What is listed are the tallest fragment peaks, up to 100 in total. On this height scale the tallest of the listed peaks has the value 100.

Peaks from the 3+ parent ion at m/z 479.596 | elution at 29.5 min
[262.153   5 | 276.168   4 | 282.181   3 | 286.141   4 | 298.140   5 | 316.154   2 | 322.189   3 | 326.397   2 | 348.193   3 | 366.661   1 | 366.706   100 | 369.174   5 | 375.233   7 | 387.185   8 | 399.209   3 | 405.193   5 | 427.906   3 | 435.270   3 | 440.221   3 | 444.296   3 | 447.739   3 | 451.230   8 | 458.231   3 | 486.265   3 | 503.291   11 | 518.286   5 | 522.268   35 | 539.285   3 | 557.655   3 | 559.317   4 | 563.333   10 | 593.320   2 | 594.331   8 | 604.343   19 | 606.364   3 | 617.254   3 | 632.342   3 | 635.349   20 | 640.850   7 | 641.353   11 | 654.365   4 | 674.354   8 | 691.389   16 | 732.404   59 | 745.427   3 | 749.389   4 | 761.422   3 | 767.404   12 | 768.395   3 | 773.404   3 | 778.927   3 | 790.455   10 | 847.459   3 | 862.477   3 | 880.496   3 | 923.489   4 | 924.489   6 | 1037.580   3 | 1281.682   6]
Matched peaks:
mz,ion
262.15,y(2)
375.23,y(3)
503.29,y(4)
604.34,y(5)
767.40,y(6)
880.50,y(7)
286.14,b(3)
486.27,b(5)
749.39,y(6)-H2O
862.48,y(7)-H2O
518.29,y(9)-NH3++
674.35,y(12)-H2O++
539.29,b(6)-H2O
Candidates:
#1 AVDVTALYTQISR (0.80)
#2 AVDVTALYTQLSR (0.15)
Leucine and isoleucine cannot be told apart here.
Measured neutral mass: 1435.766 Da

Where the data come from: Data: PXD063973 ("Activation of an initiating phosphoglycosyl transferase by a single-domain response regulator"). Taxon: Myxococcus xanthus DK 1622. Recorded for this sample: strain: DK1622 background; material: cells. Digestion protease: trypsin. Instrument and fragmentation method: Orbitrap Exploris 480, HCD.